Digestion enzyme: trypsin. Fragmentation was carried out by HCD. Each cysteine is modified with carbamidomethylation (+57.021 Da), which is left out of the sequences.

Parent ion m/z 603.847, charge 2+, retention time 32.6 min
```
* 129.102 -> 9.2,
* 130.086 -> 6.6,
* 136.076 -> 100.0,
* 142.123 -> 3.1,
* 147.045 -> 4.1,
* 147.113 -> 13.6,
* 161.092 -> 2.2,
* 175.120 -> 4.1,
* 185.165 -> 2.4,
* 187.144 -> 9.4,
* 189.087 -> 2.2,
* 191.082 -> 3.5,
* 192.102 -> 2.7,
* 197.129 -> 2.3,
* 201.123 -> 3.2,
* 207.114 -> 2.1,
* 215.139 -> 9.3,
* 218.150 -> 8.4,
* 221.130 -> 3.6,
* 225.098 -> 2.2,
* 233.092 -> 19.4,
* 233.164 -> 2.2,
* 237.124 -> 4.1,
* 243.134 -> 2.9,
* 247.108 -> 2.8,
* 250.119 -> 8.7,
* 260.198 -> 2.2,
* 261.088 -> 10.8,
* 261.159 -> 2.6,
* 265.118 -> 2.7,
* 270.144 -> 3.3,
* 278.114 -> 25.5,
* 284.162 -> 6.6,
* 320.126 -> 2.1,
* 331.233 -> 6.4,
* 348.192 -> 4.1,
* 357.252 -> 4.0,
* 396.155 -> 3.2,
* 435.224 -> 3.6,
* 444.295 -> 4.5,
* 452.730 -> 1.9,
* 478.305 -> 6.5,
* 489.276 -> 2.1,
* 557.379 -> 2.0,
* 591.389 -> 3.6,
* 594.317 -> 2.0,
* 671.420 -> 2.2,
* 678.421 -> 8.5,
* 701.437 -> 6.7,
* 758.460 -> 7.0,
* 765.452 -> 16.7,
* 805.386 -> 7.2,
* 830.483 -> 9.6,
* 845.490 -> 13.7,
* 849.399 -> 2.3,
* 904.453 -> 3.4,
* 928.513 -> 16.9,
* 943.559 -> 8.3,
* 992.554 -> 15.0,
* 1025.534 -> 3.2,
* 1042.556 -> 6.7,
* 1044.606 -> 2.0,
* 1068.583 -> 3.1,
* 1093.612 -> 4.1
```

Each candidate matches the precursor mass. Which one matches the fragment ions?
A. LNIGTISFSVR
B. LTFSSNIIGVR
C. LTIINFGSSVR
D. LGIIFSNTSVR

Answer: B
Matched b and y ions stand at 2 for A, 9 for B, 4 for C and 2 for D.

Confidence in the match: 99%
Explained peaks: 992.554 is y9, 845.490 is y8, 187.144 is a2, 215.139 is b2, 758.460 is y7, 444.295 is y4, 1093.612 is y10, 175.120 is y1, 197.129 is b2-H2O, 671.420 is y6, 557.379 is y5